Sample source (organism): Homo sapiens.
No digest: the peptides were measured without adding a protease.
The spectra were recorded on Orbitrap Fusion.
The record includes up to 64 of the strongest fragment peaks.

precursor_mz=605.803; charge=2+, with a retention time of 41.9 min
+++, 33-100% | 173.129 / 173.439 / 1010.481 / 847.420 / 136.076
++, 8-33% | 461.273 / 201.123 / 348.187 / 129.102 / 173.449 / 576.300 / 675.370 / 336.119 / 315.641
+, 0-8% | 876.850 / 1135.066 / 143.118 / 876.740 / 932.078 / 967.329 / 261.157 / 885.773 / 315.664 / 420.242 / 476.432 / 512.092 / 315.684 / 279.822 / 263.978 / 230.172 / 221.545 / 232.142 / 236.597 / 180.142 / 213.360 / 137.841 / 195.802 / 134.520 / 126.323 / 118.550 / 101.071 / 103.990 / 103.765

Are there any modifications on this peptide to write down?
No reportable modification.

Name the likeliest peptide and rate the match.
TVYGDVDLSNK (0.99)

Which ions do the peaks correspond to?
173.129 is a2, 1010.481 is y9, 847.420 is y8, 136.076 is immonium Y, 461.273 is y4, 201.123 is b2, 348.187 is y3, 129.102 is y1-H2O, 576.300 is y5, 675.370 is y6, 336.119 is internal-YGD, 261.157 is y2

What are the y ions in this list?
y2, y3, y4, y5, y6, y8 and y9.